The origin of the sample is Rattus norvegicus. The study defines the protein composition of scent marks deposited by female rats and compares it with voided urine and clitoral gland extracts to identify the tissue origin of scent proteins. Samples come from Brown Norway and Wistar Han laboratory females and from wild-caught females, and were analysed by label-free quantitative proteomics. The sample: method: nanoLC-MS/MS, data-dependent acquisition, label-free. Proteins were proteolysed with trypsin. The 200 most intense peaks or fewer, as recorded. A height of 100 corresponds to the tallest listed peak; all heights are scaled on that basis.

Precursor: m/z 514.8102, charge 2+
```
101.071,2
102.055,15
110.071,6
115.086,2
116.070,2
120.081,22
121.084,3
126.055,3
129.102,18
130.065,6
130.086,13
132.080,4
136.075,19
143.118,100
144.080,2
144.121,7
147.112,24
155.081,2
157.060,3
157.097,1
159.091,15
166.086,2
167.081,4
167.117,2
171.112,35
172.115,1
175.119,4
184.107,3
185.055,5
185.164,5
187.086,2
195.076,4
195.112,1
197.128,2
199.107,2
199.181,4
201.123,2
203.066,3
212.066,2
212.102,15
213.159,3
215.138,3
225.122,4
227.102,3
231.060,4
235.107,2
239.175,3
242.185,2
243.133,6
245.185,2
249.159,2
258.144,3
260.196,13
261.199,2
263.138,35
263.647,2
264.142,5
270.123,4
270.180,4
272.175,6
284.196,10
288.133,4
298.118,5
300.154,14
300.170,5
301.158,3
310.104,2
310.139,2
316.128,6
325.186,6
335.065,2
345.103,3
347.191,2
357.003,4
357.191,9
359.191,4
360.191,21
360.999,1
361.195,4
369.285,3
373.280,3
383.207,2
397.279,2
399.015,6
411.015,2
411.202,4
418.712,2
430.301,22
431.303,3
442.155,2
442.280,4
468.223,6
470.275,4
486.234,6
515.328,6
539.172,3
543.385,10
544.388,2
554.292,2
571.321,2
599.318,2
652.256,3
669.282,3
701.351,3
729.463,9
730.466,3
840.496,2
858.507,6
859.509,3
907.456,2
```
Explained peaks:
| m/z | ion |
|---|---|
| 102.055 | imm. E |
| 129.102 | y(1)-H2O |
| 130.086 | y(1)-NH3 |
| 143.118 | a(2) |
| 144.121 | a(2) isotope |
| 147.112 | y(1) |
| 159.091 | imm. W |
| 171.112 | b(2) |
| 172.115 | b(2) isotope |
| 242.185 | y(2)-H2O |
| 260.196 | y(2) |
| 261.199 | y(2) isotope |
| 284.196 | int. VAL |
| 300.154 | b(3) |
| 301.158 | b(3) isotope |
| 357.191 | int. WVA |
| 373.280 | y(3) |
| 397.279 | int. VALI |
| 468.223 | b(4)-H2O |
| 470.275 | int. WVAL |
| 486.234 | b(4) |
| 543.385 | y(5) |
| 544.388 | y(5) isotope |
| 729.463 | y(6) |
| 730.466 | y(6) isotope |
| 840.496 | y(7)-H2O |
| 858.507 | y(7) |
| 859.509 | y(7) isotope |
Leading candidate: GLEWVALIK - high, 99%
PTMs: none
Precursor error: -0.7 ppm
Share of listed intensity explained: 47%
Bond coverage: 6 of 8
Protein match: Ig-like domain-containing protein (A0ABK0LDR5)
Protein positions: 44-52
Species: Rattus norvegicus